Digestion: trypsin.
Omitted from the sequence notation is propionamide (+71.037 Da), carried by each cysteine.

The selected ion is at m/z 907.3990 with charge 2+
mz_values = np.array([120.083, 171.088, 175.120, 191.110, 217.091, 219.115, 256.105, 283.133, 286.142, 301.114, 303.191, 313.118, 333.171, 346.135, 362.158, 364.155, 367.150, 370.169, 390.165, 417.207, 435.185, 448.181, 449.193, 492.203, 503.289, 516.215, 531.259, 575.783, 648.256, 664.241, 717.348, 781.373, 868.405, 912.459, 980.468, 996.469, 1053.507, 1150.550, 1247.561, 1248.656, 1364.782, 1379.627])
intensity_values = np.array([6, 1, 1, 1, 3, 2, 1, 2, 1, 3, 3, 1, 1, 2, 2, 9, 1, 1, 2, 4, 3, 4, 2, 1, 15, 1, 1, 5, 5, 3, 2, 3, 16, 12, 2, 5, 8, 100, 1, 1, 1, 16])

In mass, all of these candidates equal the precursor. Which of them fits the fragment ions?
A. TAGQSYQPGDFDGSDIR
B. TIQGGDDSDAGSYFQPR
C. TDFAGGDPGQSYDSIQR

It is C, TDFAGGDPGQSYDSIQR. Matched b and y ions stand at 1 for A, 1 for B and 13 for C.

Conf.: 99%
Assignments: y10 1150.55, y7 868.41, y13 1379.63, y4 503.29, b3 364.16, y9 1053.51, imm. F 120.08, y8 996.47, y10++ 575.78, int PGQSYD 648.26, b7 664.24, y6 781.37, b4 435.19, int AGGD 301.11, b3-H2O 346.14, int FA 219.12, int PGQ 283.13, y1 175.12, b5 492.20, int PGQS 370.17, y11-H2O 1247.56, y2-NH3 286.14